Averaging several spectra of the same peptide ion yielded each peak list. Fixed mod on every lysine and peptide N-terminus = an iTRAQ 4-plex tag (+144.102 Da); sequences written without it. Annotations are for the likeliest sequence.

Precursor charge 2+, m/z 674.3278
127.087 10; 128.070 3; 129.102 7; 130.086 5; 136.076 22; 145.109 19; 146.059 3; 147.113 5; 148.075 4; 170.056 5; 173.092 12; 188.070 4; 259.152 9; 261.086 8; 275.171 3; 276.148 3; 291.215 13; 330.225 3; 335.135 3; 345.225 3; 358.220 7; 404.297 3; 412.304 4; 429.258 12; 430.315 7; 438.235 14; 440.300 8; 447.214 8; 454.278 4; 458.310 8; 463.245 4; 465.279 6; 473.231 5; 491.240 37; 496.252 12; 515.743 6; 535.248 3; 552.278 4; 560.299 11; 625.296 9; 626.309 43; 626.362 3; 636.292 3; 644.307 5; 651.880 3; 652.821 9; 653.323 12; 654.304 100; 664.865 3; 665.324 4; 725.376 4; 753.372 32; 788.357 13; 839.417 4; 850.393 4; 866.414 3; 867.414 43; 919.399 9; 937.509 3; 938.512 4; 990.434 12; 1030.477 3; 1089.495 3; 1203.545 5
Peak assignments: y4 at 496.25; y5 +E at 625.30; y6 +Y at 788.36; y7 +M at 919.40; y8 +A at 990.43; y9 +V at 1089.50; b1 +N at 259.15; b2 +V at 358.22; b3 +A at 429.26; b4 +M at 560.30; a2 at 330.23; precursor-H2O^2 at 665.32; imm(Y) at 136.08; tag ion at 145.11
Putative IDs:
- NVAMYESFSR (confidence 99%)
PTMs: only the fixed ones
Elemental formula: C56[13C]3H90N15[15N]O18S
Calculated monoisotopic mass: 1346.6411 Da
Order not shown by the fragments: S7-R10

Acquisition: This one is from Plasmodium falciparum. Dissociation method: HCD.